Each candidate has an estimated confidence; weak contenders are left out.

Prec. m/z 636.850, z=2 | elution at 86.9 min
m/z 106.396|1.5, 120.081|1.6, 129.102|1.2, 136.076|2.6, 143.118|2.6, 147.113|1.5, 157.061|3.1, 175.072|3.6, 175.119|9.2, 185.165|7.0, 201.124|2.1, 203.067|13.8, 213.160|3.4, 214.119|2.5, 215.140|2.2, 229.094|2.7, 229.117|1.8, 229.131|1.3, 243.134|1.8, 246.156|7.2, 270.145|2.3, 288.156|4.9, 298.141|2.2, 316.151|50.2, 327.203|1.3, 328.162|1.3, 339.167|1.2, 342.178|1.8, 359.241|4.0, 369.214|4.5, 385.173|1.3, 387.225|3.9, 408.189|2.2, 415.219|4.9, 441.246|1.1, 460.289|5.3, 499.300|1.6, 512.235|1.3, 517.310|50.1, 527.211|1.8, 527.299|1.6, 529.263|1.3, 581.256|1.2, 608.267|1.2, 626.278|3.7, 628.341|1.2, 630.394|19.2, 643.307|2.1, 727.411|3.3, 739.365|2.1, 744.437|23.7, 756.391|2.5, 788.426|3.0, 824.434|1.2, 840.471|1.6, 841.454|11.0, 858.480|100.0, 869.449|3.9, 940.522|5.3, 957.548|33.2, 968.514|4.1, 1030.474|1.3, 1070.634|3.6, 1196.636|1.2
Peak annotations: 175.119 is y1 +R; 246.156 is y2 +A; 359.241 is y3 +I; 460.289 is y4 +T; 517.310 is y5 +G; 630.394 is y6 +L; 744.437 is y7 +N; 858.480 is y8 +N; 957.548 is y9 +V; 1070.634 is y10 +L; 203.067 is b2 +SD; 316.151 is b3 +L; 415.219 is b4 +V; 529.263 is b5 +N; 643.307 is b6 +N; 756.391 is b7 +L; 229.131 is y2-17; 499.300 is y5-18; 727.411 is y7-17; 840.471 is y8-18; 841.454 is y8-17; 940.522 is y9-17; 298.141 is b3-18; 512.235 is b5-17; 626.278 is b6-17; 739.365 is b7-17; 175.072 is a2; 288.156 is a3; 387.225 is a4; 628.341 is precursor-17(2+); 185.165 is internal LV-28; 201.124 is internal DL-28; 213.160 is internal LV; 214.119 is internal VN; 215.140 is internal TI; 229.094 is internal NN; 229.117 is internal DL; 327.203 is internal LVN; 328.162 is internal VNN; 342.178 is internal NNL; 441.246 is internal LVNN
Top hit: SDLVNNLGTIAR [very high]
Theoretical neutral mass: 1271.6834 Da | Share of listed intensity explained: 89% | Cleavages seen: 10 of 11 | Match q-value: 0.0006

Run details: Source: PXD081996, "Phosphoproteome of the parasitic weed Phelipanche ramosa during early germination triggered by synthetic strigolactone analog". Phenol protein extraction with phosphatase inhibitors, SP3 trypsin digestion, TiO2 phosphopeptide enrichment; nanoLC (PepMap Neo C18, 120 min gradient) on Orbitrap Exploris 240, data-dependent HCD, label-free. Sample details: organism: Phelipanche ramosa; material: seeds. Digested with trypsin. Instrument: Orbitrap Exploris 240; fragmentation: HCD.